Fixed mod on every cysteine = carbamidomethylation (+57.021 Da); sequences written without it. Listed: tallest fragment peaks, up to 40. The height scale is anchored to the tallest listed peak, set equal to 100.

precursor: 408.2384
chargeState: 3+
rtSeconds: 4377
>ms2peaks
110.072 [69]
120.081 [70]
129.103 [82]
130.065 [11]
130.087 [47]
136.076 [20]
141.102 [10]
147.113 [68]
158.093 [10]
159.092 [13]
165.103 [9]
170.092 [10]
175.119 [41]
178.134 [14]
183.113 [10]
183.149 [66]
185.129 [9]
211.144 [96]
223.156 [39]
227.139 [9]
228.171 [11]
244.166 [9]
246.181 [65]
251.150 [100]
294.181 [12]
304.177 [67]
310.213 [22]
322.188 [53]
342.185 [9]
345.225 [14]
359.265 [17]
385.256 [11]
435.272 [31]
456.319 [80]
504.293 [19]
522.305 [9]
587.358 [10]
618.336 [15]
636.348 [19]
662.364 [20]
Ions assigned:
- 110.072: immonium H
- 129.103: y1-H2O+
- 130.087: y1-NH3+
- 147.113: y1+
- 183.149: int. PL-CO
- 185.129: int. LA
- 211.144: int. PL
- 223.156: a2+
- 228.171: y2-H2O+
- 246.181: y2+
- 251.150: b2+
- 294.181: y5++
- 304.177: b3-H2O+
- 310.213: int. PLV
- 322.188: b3+
- 342.185: int. MPL
- 359.265: y3+
- 435.272: b4+
- 456.319: y4+
- 504.293: b5-H2O+
- 522.305: b5+
- 587.358: y5+
- 618.336: b6-H2O+
- 636.348: b6+
ID: HLAISNMPLVK [99%]
Precursor error: +2.5 ppm
Bonds covered: 9 of 10
Order not shown by the fragments: H1-L2

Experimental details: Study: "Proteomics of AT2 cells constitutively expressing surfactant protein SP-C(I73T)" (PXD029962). The sample comes from Mus musculus. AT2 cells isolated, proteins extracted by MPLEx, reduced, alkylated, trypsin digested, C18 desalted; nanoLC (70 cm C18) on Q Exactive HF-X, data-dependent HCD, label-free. Sample details: strain: C57BL/6J; material: isolated lung alveolar type 2 cells; genotype: Sftpc I73T knock-in with Emc3 deletion in AT2 cells (I73T/CreERT;Emc3 flox/flox). Protein cleavage by trypsin. Acquired with HCD fragmentation.